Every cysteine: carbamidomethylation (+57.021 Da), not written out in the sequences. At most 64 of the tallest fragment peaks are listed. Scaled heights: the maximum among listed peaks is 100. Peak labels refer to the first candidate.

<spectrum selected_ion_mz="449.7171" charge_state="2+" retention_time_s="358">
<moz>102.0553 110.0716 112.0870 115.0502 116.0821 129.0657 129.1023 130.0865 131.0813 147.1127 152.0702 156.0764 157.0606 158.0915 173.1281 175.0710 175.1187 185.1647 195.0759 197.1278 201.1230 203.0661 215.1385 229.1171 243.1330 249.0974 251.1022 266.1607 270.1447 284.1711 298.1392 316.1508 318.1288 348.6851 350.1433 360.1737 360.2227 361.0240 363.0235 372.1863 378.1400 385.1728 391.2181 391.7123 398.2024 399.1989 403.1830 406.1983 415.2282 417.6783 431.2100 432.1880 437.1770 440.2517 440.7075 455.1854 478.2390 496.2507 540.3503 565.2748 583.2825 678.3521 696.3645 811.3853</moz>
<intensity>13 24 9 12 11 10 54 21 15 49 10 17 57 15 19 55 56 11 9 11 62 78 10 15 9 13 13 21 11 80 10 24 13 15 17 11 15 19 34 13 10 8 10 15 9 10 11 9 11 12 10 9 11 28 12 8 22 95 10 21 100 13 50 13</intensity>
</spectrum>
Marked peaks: 147.11 is y1, 284.17 is y2, 399.20 is y3, 496.25 is y4, 583.28 is y5, 696.36 is y6, 348.69 is y6^2, 811.39 is y7, 406.20 is y7^2, 203.07 is b2, 316.15 is b3, 403.18 is b4, 129.10 is y1-18, 130.09 is y1-17, 266.16 is y2-18, 478.24 is y4-18, 565.27 is y5-18, 678.35 is y6-18, 298.14 is b3-18, 385.17 is b4-18, 175.07 is a2, 440.71 is parent-18^2, 173.13 is int LS-28, 201.12 is int LS, 229.12 is int DL, 350.14 is int PDH, 437.18 is int SPDH, 110.07 is imm. H
First choice: SDLSPDHK
How sure: 99%
Formula: C37H59N11O15
Calculated mass: 897.4192 Da
Mass error: +0.5 ppm
Share of listed intensity explained: 63%
Cleavages seen: 7 of 7
From protein: Uncharacterized protein (AXG93_3986s1180, A0A176VRV0)
Taxon: Marchantia polymorpha
Neutral mass: 897.420 Da
Order not shown by the fragments: none

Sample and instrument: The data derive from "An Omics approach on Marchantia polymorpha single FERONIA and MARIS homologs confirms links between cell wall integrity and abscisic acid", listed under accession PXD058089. Organism of origin: Marchantia polymorpha. Sample details: run type: fraction series; material: thallus with rhizoids; pooled conditions: Tak-1, Tak-2, Mpfer-1, Mpmri-1; extract: strong cation exchange fractionation; fraction: SCX fraction 5. The proteins underwent trypsin digestion. Instrument = Q Exactive Plus; fragmentation = HCD.